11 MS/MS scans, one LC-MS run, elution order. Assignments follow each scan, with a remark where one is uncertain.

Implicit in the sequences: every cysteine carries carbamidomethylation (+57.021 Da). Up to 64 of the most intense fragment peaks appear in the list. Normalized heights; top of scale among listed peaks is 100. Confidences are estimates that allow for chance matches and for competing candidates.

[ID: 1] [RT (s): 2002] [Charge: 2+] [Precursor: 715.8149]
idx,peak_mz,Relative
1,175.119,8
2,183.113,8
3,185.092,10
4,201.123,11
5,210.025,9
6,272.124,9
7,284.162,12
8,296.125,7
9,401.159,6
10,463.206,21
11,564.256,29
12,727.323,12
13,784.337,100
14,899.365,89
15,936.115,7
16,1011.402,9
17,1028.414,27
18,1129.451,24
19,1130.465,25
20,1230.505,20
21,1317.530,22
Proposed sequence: ISTTEN(+0.98)GYTCQR (prob. 99%)
Molecular formula: C57H91N17O24S
Calculated mass: 1429.6144 Da
From protein: Plasminogen (plg, A0A1S3S8H0)
Neutral mass: 1429.615 Da
Ion assignments: y_1 at 175.119, y_3 at 463.206, y_4 at 564.256, y_5 at 727.323, y_6 at 784.337, y_7 at 899.365, y_8 at 1028.414, y_9 at 1129.451, y_10 at 1230.505, y_11 at 1317.530, b_2 at 201.123, y_8-NH3 at 1011.402, b_2-H2O at 183.113, b_3-H2O at 284.162

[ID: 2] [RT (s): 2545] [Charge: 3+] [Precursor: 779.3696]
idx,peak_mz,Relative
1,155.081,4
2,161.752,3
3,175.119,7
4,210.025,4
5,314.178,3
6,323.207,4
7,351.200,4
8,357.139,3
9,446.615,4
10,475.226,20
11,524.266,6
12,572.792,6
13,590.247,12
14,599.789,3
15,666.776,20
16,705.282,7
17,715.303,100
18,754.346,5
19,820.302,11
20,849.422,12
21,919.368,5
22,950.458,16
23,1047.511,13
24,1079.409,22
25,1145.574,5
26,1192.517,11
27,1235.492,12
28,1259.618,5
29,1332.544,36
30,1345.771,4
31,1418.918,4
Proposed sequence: GSETYTPARN(+0.98)NPPPVSGGSQYR (prob. 45%) or GSETYTPARNN(+0.98)PPPVSGGSQYR (prob. 35%) or GSETYTPAR(+0.98)NNPPPVSGGSQYR (prob. 5%)
Positional isomers that this scan does not fully resolve.
From protein: Fibrinogen beta chain (LOC106578170, A0A1S3NAJ7)
Neutral mass: 2335.087 Da
Ion assignments, assuming the first: y_1 at 175.119, y_7 at 754.346, y_9 at 950.458, y_10 at 1047.511, y_10++ at 524.266, y_11++ at 572.792, y_16++ at 849.422, b_11 at 1192.517, b_4-H2O at 357.139

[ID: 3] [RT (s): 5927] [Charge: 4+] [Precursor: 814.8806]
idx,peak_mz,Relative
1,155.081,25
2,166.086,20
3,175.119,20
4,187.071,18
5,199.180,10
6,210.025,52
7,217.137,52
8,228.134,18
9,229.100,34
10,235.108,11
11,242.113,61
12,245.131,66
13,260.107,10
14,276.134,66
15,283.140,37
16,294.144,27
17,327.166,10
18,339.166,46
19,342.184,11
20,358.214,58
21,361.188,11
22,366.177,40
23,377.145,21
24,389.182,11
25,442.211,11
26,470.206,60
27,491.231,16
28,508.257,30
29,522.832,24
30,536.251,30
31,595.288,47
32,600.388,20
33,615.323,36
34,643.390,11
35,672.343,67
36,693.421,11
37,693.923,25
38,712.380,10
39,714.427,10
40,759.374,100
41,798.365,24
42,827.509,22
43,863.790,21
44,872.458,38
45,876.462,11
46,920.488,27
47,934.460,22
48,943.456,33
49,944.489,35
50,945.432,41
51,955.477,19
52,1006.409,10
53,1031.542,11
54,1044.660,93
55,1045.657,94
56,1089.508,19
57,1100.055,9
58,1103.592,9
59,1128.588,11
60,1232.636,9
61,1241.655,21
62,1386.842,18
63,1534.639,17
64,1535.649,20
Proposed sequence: MLLIPDRETYENGDQIDYGCLSGPNTGAR with an M+1 precursor (prob. 50%) or MLLIPDRETYEN(+0.98)GDQIDYGCLSGPNTGAR (prob. 35%)
Either deamidation, or the instrument picked a heavier isotope.
From protein: Coagulation factor XIII B chain isoform X1 (LOC106560552, A0ABM3CBD8)
Neutral mass: 3255.493 Da (M+1 peak)
Ion assignments, assuming the first: y_1 at 175.119, y_6 at 615.323, y_7 at 672.343, y_8 at 759.374, y_9 at 872.458, y_11 at 1089.508, b_2 at 245.131, b_3 at 358.214, b_10 at 1232.636, y_11-H2O++ at 536.251, a_2 at 217.137, int. SGP at 242.113

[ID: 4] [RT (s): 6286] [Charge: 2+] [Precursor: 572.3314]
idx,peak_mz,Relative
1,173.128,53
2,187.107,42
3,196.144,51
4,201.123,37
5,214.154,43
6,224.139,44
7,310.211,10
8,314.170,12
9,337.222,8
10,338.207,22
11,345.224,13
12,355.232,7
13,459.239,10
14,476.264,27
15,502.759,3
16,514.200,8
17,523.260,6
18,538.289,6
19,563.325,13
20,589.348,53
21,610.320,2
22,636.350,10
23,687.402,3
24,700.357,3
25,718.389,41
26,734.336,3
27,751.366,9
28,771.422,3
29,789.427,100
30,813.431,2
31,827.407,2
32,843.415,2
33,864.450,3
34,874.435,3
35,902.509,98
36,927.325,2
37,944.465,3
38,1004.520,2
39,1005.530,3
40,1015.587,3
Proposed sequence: QLIAEIMGLR (prob. 99%)
Molecular formula: C50H90N14O14S
Calculated mass: 1142.6482 Da
From protein: Leucine-rich repeat-containing protein DDB_G0290503 isoform X1 (LOC106569441, A0ABM3CUI0)
Neutral mass: 1142.648 Da
Ion assignments: y_3 at 345.224, y_4 at 476.264, y_5 at 589.348, y_6 at 718.389, y_7 at 789.427, y_8 at 902.509, y_9 at 1015.587, b_3 at 355.232, y_4-NH3 at 459.239, y_7-H2O at 771.422, b_2-H2O at 224.139, b_3-H2O at 337.222, b_3-NH3 at 338.207, b_5-NH3 at 538.289, a_2 at 214.154, prec-H2O++ at 563.325, int. IAE at 314.170

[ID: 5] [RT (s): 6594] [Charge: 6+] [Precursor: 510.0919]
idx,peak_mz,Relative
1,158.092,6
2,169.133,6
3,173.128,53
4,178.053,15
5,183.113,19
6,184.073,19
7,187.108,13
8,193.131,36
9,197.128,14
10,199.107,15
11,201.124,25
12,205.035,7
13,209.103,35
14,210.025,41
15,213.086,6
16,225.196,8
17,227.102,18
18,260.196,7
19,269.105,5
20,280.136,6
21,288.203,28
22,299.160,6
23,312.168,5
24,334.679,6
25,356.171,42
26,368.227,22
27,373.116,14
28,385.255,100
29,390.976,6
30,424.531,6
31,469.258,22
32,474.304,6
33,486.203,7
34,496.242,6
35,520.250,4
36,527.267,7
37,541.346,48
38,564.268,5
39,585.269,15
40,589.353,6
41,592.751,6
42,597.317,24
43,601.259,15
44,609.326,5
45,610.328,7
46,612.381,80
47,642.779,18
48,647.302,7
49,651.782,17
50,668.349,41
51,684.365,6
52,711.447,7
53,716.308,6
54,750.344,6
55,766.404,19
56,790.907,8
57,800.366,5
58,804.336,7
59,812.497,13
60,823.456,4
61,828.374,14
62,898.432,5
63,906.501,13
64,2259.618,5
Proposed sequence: AHFLQACPDCLVMHFSNTITVAGVPIR with an M+1 precursor (prob. 85%)
Molecular formula: C135H212N38O37S3
Calculated mass: 3053.5038 Da
From protein: Saxitoxin and tetrodotoxin-binding protein 1 (LOC106611802, A0A1S3SU51)
Neutral mass: 3054.508 Da (M+1 peak)
Ion assignments: y_2 at 288.203, y_3 at 385.255, y_3++ at 193.131, y_5 at 541.346, y_6 at 612.381, y_7 at 711.447, y_8 at 812.497, b_2 at 209.103, b_3 at 356.171, b_4 at 469.258, b_5 at 597.317, b_5++ at 299.160, b_6 at 668.349, b_6++ at 334.679, b_7 at 828.374, y_1-NH3 at 158.092, y_3-NH3 at 368.227, int. VP-CO at 169.133, int. TV-CO at 173.128, int. TV-H2O at 183.113, int. VP at 197.128, int. TV at 201.124, int. PD at 213.086, int. MH at 269.105, int. CPD at 373.116, int. PDCL at 486.203, int. PDCLV at 585.269, int. PDCLVM at 716.308

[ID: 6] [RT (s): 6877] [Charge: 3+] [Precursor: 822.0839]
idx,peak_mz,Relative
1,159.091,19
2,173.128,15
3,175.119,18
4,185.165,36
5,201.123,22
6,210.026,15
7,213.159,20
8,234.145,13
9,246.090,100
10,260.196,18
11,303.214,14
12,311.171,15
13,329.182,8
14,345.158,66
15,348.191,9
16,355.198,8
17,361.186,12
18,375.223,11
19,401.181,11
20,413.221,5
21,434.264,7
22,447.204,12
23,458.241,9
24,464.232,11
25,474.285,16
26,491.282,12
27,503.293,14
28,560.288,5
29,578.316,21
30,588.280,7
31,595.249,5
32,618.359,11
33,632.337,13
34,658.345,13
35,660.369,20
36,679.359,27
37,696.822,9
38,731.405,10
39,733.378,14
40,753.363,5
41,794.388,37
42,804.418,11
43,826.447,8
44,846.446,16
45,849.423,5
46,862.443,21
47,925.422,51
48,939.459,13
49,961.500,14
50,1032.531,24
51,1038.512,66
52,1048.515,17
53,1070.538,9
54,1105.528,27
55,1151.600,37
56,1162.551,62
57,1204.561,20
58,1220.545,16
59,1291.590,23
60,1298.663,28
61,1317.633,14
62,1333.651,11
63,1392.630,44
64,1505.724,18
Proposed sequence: IVAYYH(+15.99)VGADDLVADSVWVDIK (prob. 65%)
Neutral mass: 2463.230 Da
Ion assignments: y_2 at 260.196, y_3 at 375.223, y_5 at 660.369, y_8 at 961.500, y_9 at 1032.531, b_2 at 213.159, b_7 at 862.443, b_10 at 1105.528, b_11 at 1220.545, a_2 at 185.165, Imm-W at 159.091

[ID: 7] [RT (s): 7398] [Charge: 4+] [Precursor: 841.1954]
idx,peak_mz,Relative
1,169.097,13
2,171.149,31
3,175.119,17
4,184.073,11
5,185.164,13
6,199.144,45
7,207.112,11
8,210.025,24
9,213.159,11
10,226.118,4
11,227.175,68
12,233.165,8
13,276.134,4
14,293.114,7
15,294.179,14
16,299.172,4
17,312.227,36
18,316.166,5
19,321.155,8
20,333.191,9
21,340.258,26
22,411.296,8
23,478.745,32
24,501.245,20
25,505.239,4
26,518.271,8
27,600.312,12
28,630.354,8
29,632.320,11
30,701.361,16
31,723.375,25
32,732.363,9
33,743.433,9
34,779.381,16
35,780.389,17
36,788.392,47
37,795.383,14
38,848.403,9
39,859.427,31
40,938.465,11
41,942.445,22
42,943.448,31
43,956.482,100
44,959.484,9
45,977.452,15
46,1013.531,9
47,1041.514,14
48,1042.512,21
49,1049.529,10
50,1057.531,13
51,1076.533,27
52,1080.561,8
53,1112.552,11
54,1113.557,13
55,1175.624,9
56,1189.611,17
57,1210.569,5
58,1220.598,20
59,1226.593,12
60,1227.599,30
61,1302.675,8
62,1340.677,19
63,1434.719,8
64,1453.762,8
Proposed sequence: VVLVSFQSGYIFIQTDKTIYTPASTVYYR with an M+2 precursor (prob. 98%)
Molecular formula: C159H239N35O45
Calculated mass: 3358.7489 Da
Neutral mass: 3360.752 Da (M+2 peak)
Ion assignments: y_1 at 175.119, y_3 at 501.245, y_4 at 600.312, y_5 at 701.361, y_6 at 788.392, y_7 at 859.427, y_8 at 956.482, y_8++ at 478.745, y_9 at 1057.531, y_10 at 1220.598, y_12 at 1434.719, b_2 at 199.144, b_3 at 312.227, b_4 at 411.296, b_10 at 1080.561, y_2-NH3 at 321.155, y_8-H2O at 938.465, a_2 at 171.149, int. PA at 169.097, int. VL-CO at 185.164, int. VL at 213.159, int. FQ at 276.134

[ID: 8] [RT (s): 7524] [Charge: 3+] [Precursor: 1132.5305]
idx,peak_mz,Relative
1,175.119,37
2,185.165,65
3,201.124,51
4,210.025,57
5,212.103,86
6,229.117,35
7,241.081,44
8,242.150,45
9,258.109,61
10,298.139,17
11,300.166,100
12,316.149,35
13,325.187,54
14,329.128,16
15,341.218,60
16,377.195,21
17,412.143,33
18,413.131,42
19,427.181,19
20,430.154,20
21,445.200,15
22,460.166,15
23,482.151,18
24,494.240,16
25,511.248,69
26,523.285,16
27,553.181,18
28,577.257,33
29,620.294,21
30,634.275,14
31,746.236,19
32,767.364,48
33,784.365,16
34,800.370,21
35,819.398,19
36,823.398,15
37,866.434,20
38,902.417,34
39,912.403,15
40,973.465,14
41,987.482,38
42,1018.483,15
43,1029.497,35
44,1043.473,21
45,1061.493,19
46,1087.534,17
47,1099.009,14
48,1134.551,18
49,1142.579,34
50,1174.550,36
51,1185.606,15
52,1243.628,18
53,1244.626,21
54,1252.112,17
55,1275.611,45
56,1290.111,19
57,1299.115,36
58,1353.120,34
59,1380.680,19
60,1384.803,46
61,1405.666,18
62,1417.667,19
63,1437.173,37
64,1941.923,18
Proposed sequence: no reliable match
Neutral mass: 3394.570 Da

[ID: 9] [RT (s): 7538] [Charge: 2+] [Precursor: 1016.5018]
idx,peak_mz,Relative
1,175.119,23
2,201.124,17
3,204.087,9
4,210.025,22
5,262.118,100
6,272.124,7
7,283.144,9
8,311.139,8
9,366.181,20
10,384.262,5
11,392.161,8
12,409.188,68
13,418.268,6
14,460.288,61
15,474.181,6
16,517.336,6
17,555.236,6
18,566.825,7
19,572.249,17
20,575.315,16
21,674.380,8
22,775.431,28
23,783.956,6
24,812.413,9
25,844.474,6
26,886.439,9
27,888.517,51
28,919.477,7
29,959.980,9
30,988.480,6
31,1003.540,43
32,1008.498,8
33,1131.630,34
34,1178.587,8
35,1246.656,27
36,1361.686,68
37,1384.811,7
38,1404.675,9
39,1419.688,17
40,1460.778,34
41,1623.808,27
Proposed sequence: (+43.01)-AFFYVDDKDLTVDITAR (prob. 90%)
Molecular formula: C92H138N22O30
Calculated mass: 2030.9949 Da
Neutral mass: 2030.989 Da
Ion assignments: y_1 at 175.119, y_4 at 460.288, y_5 at 575.315, y_6 at 674.380, y_7 at 775.431, y_8 at 888.517, y_9 at 1003.540, y_10 at 1131.630, y_11 at 1246.656, y_12 at 1361.686, y_13 at 1460.778, y_14 at 1623.808, y_14++ at 812.413, b_2 at 262.118, b_3 at 409.188, b_4 at 572.249, int. TV at 201.124, int. FY-CO at 283.144, int. FY at 311.139, int. DDKD at 474.181

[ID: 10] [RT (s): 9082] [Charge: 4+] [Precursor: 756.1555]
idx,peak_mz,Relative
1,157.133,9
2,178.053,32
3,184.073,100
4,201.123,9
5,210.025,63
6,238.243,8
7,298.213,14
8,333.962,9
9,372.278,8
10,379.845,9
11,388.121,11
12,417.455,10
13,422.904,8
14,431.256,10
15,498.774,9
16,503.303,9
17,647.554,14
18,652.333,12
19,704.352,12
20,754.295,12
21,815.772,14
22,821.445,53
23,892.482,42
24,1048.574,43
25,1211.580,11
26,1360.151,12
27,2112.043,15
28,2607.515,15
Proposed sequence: AILSAVDLGTDALM(+15.99)AVTGGTVGVAGYVAGAGVK with an M+1 precursor (prob. 60%)
Neutral mass: 3020.593 Da (M+1 peak)
Ion assignments: y_5 at 431.256, y_9 at 821.445, y_10 at 892.482, y_12 at 1048.574, b_3 at 298.213, a_2 at 157.133

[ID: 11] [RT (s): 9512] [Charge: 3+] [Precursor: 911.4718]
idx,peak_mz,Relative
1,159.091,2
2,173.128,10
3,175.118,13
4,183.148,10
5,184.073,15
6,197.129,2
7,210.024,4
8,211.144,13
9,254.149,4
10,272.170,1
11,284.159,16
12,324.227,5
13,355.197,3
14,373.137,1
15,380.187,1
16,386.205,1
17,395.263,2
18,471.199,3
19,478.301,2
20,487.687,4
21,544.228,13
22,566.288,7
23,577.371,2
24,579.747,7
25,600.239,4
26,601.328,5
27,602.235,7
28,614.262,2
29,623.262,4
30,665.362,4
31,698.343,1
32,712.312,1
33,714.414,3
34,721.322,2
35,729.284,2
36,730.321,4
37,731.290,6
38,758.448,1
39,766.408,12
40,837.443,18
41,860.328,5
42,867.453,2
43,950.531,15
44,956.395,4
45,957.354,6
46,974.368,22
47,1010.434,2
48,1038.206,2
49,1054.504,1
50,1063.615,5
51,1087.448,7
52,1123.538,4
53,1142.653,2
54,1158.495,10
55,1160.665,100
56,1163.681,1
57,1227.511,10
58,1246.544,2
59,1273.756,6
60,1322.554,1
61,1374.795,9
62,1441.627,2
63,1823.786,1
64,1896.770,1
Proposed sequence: MPGGCVEQ(+0.98)NLASITLPLIATVYLDR (prob. 75%) or MPGGCVEQN(+0.98)LASITLPLIATVYLDR (prob. 25%)
Positional isomers that this scan does not fully resolve.
From protein: Venom factor isoform X1 (LOC106592053, A0ABM3DZ83)
Neutral mass: 2731.394 Da
Ion assignments, assuming the first: y_1 at 175.118, y_4 at 566.288, y_5 at 665.362, y_6 at 766.408, y_7 at 837.443, y_8 at 950.531, y_9 at 1063.615, y_10 at 1160.665, y_11 at 1273.756, y_12 at 1374.795, b_6 at 602.235, b_7 at 731.290, b_8 at 860.328, b_9 at 974.368, b_10 at 1087.448, b_11 at 1158.495, y_3-NH3 at 386.205, y_10-H2O at 1142.653, b_9-NH3 at 957.354, b_12-H2O at 1227.511, b_14-H2O at 1441.627, int. LP-CO at 183.148, int. LP at 211.144, int. LPL at 324.227, int. EQ(+0.98)N at 373.137, int. PLIA at 395.263, int. PGGCV at 471.199, int. PGGCVE at 600.239

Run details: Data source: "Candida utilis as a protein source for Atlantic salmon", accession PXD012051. In terms of species, the sample is from Salmo salar. Atlantic salmon were fed a fishmeal control diet or diets with soybean meal and/or Candida utilis yeast to study distal intestine responses and plasma proteome changes. Plasma from four fish per diet (fishmeal, soybean meal, soybean meal plus 200 g/kg C. utilis, fishmeal plus 200 g/kg C. utilis) was sampled after 30 days of feeding and analysed by label-free proteomics. The sample: material: blood plasma. Peptides were generated by digestion with trypsin. The spectra were recorded on Q Exactive.